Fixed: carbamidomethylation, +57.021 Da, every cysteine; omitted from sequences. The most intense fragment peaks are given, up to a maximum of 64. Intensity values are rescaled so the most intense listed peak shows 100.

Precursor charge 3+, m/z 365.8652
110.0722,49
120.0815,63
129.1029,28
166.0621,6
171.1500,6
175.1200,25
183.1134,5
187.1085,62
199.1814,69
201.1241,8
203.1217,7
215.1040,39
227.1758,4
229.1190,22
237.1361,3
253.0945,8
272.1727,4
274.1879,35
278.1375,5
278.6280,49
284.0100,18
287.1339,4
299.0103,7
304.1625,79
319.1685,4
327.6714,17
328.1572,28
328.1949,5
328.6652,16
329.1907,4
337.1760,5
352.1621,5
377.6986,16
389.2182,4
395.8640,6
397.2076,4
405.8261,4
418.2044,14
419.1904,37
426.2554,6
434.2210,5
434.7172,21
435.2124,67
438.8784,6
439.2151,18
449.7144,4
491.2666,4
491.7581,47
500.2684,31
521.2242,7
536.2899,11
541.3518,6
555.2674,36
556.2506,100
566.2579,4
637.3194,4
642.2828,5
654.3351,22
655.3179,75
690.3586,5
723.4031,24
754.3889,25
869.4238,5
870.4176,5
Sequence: LLDVVHN[Deamidated]ER
Confidence in the match: 99%
PTMs: deamidation on N7 | Elemental formula: C47H78N14O16 | Calculated monoisotopic mass: 1094.5720 Da | Precursor error: +1.6 ppm | Explained intensity: 63% | Organism: Homo sapiens | Neutral mass: 1094.574 Da | Stretches of unproven order: none
Assigned peaks:
* 175.1200 = y1
* 304.1625 = y2
* 419.1904 = y3
* 556.2506 = y4
* 278.6280 = y4^2
* 655.3179 = y5
* 328.1572 = y5^2
* 754.3889 = y6
* 377.6986 = y6^2
* 869.4238 = y7
* 435.2124 = y7^2
* 491.7581 = y8^2
* 227.1758 = b2
* 287.1339 = y2-NH3
* 637.3194 = y5-H2O
* 199.1814 = a2
* 187.1085 = internal DV-CO
* 201.1241 = internal LD-CO
* 215.1040 = internal DV
* 229.1190 = internal LD
* 237.1361 = internal VH
* 253.0945 = internal HN[Deamidated]
* 352.1621 = internal VHN[Deamidated]
* 110.0722 = Imm-H

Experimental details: Sample: Homo sapiens. For digestion, trypsin was used. MS/MS fragmentation: HCD.